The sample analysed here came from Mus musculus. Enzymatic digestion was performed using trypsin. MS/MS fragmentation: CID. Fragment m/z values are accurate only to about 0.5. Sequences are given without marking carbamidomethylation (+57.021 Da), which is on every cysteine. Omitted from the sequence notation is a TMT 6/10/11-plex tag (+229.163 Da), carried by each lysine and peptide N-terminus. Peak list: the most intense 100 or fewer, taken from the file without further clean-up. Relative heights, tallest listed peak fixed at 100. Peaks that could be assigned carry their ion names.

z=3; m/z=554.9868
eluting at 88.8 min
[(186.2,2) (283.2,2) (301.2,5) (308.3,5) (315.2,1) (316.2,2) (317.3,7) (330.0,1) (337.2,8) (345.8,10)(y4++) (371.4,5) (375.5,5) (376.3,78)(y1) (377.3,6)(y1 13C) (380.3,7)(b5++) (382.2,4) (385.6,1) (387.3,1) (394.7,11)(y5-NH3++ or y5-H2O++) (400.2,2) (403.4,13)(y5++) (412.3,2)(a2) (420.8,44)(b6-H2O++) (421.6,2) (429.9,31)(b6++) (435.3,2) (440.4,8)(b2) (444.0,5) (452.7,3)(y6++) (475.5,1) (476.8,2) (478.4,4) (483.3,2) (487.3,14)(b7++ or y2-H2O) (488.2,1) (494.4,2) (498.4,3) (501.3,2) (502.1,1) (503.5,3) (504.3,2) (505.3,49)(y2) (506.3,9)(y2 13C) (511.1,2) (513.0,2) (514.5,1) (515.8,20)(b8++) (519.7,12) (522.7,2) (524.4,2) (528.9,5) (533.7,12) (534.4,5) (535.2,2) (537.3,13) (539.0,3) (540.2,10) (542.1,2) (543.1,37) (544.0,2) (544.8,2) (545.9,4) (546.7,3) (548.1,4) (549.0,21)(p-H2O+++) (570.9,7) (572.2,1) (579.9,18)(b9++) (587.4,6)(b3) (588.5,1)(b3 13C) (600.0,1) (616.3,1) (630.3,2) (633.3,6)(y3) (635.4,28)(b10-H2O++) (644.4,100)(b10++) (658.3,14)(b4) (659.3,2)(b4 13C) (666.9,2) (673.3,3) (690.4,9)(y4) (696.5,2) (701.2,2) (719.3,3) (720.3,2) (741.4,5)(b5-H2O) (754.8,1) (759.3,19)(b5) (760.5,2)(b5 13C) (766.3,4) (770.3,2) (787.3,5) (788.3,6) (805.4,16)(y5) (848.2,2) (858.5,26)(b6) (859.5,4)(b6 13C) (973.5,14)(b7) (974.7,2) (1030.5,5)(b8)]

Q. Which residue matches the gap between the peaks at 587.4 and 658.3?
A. With a residue mass of 71.0, alanine (A) matches the gap of 70.9.

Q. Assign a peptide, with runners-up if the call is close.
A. PIFATVDGQEK - high, 99%

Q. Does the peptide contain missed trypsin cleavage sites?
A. None present.

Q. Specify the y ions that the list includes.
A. y1, y2, y3, y4, y5 and y6.

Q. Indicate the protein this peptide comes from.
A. Mitochondrial-processing peptidase subunit alpha (Pmpca, Q9DC61), residues 53 to 63.